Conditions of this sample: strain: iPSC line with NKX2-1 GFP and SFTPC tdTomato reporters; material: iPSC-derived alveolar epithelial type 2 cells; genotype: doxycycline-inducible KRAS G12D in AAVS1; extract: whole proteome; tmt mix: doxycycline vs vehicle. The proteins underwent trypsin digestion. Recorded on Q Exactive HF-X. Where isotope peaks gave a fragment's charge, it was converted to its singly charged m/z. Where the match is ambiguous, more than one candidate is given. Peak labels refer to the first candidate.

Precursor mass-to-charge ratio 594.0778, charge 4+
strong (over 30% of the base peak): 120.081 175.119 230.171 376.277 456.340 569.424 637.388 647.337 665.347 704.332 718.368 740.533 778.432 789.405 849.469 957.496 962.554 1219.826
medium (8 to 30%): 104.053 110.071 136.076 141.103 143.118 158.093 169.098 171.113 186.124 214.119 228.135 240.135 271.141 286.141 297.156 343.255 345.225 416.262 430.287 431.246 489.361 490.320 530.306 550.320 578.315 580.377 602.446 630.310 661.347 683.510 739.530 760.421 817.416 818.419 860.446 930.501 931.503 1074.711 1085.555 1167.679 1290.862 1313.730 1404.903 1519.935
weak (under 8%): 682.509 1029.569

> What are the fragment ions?
175.119 y(1) +R
345.225 y(3) +AV
416.262 y(4) +A
530.306 y(5) +N
661.347 y(6) +M
718.368 y(7) +G
789.405 y(8) +A
860.446 y(9) +A
957.496 y(10) +P
1085.555 y(12) +GA
431.246 b(2) +(+229.16)-SN
578.315 b(3) +F
665.347 b(4) +S
778.432 b(5) +L
849.469 b(6) +A
962.554 b(7) +I
158.093 y(1)-NH3
647.337 b(4)-H2O
760.421 b(5)-H2O
550.320 a(3)
141.103 internal AP-CO
143.118 internal AV-CO
169.098 internal AP
171.113 internal AV
186.124 internal NV-CO
214.119 internal NV
228.135 internal LN
240.135 internal APA
271.141 internal NVG
297.156 internal GAPA
104.053 imm. M
120.081 imm. F
230.171 whole tag

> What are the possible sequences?
(+229.16)-SNFSLAILNVGAPAAGMNAAVR [99%]

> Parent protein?
ATP-dependent 6-phosphofructokinase, liver type (PFKL, P17858), residues 398 to 419.